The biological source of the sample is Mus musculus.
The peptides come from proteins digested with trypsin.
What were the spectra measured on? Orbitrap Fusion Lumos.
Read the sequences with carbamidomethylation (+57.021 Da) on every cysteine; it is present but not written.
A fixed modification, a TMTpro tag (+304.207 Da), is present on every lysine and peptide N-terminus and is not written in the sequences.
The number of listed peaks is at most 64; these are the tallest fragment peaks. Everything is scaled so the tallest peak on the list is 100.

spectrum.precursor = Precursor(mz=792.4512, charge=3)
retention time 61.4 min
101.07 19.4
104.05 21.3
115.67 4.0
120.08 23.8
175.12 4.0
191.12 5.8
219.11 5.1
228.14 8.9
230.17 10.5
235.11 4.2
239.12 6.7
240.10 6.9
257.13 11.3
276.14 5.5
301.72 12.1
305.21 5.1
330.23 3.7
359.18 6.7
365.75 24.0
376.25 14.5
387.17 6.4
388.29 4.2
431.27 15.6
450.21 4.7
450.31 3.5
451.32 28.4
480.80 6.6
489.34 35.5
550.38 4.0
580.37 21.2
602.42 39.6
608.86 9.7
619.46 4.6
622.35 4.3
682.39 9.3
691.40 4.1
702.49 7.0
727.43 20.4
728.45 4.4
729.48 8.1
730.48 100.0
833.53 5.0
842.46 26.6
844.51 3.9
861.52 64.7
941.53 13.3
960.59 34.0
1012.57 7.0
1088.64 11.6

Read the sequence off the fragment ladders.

Precursor at m/z 792.4512 and 3+, hence neutral mass 2374.332 Da.

y ladder, starting at 19.018 for water plus a proton, read from the C-terminus:
y1 451.32: +432.30 = K(+304.21)
y2 580.37: +129.05 = E
y3 727.43: +147.06 = F
y4 842.46: +115.03 = D
y5 941.53: +99.07 = V
y6 1012.57: +71.04 = A
Remaining mass between the last y ion and MH+: 1362.77 = a stretch that the mass alone does not identify

From the N-terminus, the b series, with one proton (1.007) as its origin:
b1 376.25: +375.24 = A with the terminal +304.21
b2 489.34: +113.09 = L/I
b3 602.42: +113.08 = L/I
b4 730.48: +128.06 = Q
b5 861.52: +131.04 = M
b6 960.59: +99.07 = V
b7 1088.64: +128.05 = Q

The complement of y 1012.57 lies 275.14 from b 1088.64: a gap that fits F + Q (order open)

That gives ALLQMVQ[gap 275.14]AVDFEK; these steps do not settle the rest. Mass does not tell L from I, so L stands for either.

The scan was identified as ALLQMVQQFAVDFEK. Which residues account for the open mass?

- QF: calculated 275.127, observed 275.14
Calculated mass 2374.322 Da; observed 2374.332 Da.

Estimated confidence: secure
Interpreted peaks:
101.07,Q immonium
104.05,M immonium
120.08,F immonium
191.12,internal-FA-CO
219.11,internal-FA
228.14,internal-VQ
257.13,internal-QQ
276.14,internal-QF
305.21,cleaved tag
359.18,internal-QMV
376.25,b1
451.32,y1
489.34,b2
580.37,y2
602.42,b3
727.43,y3
730.48,b4
833.53,a5
842.46,y4
861.52,b5
941.53,y5
960.59,b6
1012.57,y6
1088.64,b7